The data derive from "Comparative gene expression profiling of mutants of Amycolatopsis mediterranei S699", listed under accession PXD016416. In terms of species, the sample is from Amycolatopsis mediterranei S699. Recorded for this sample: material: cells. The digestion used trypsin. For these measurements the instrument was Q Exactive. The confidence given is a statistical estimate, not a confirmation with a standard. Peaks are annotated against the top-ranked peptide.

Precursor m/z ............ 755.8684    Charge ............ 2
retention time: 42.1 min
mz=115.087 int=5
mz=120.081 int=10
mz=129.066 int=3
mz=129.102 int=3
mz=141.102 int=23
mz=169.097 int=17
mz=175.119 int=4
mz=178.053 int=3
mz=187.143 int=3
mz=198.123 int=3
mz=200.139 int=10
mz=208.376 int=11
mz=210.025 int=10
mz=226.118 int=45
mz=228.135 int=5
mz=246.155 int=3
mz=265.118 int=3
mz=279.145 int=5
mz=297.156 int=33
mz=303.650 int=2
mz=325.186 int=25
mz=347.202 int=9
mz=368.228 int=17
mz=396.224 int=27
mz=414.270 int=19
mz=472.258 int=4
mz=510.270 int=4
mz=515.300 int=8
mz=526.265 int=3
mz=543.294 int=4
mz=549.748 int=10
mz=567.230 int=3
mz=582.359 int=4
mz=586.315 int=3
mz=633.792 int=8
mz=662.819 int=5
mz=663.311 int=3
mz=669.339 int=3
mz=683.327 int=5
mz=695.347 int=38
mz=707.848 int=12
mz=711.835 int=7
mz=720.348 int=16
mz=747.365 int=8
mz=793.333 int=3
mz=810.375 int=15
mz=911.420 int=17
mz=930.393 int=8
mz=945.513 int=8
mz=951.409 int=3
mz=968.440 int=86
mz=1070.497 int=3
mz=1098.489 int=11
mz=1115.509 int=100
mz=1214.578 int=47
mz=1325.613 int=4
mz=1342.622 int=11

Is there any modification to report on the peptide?
Negative.

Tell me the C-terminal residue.
R (arginine).

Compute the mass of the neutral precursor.
1509.722 Da, the result of (m/z minus 1.00728) times 2.

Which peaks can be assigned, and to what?
y(1) (175.119); y(2) (246.155); y(3) (347.202); y(4) (510.270); y(6) (695.347); y(7) (810.375); y(8) (911.420); y(9) (968.440); y(10) (1115.509); y(11) (1214.578); y(13)^2 (720.348); b(2) (169.097); b(3) (297.156); b(4) (396.224); b(5) (543.294); y(9)-NH3 (951.409); y(10)-NH3 (1098.489); y(10)-NH3^2 (549.748); y(12)-NH3 (1325.613); y(12)-H2O^2 (662.819); y(12)-NH3^2 (663.311); y(13)-NH3^2 (711.835); b(3)-H2O (279.145); b(5)-NH3 (526.265); a(2) (141.102); a(4) (368.228); a(5) (515.300); int. PQ-CO (198.123); int. QV-CO (200.139); int. PQ (226.118); int. QV (228.135); int. YT (265.118); int. PQV (325.186); int. PQVF (472.258); immonium F (120.081)

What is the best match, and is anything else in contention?
APQVFGTDGQYTAR
Probability correct: 99%

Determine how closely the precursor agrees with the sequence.
Since the calculated m/z is 755.8679, the error works out to +0.7 ppm.